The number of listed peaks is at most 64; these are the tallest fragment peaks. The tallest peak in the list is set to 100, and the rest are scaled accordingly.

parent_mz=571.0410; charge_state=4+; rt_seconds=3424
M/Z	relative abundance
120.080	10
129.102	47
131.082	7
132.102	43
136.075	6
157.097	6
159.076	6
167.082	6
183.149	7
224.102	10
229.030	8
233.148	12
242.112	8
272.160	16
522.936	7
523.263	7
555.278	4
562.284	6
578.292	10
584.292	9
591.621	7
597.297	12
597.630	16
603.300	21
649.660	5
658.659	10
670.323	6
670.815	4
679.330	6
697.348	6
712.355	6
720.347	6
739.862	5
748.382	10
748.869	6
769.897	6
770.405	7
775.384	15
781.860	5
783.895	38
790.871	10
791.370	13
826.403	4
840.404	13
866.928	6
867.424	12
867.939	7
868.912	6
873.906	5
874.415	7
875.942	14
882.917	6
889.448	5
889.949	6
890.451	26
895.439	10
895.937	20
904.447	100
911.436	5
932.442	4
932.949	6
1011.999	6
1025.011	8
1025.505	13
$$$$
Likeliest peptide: KVAFRDC[Carbamidomethyl]EGRYLAPSGPSGTL, strong, 90%
Modifications: carbamidomethylation on C7
Monoisotopic mass: 2280.1321 Da
Precursor mass error: +1.2 ppm
Explained intensity: 58%
Observed mass: 2280.135 Da
Order not shown by the fragments: K1-R5, D6-L12, P17-G19
Explained peaks: 132.102 y1+; 233.148 y2+; 840.404 y16++; 748.382 b12++; 783.895 b13++; 522.936 b13+++; 555.278 b14+++; 875.942 b15++; 584.292 b15+++; 904.447 b16++; 603.300 b16+++; 1025.011 b19++; 272.160 y3-H2O+; 697.348 y8-H2O+; 739.862 b12-NH3++; 775.384 b13-NH3++; 866.928 b15-H2O++; 867.424 b15-NH3++; 895.439 b16-H2O++; 895.937 b16-NH3++; 131.082 int(GT-CO); 159.076 int(GT); 224.102 int(PSG-H2O); 242.112 int(PSG); 120.080 imm. F; 136.075 imm. Y; 1025.505 b19++ isotope

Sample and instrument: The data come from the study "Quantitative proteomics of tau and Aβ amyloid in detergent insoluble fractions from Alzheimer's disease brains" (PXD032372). The specimen is from Homo sapiens. Sample details: material: frontal cortex; clinical group: Alzheimer's disease. Proteins were digested with Lys-N. MS2 spectra: HCD, acquired on Orbitrap Eclipse.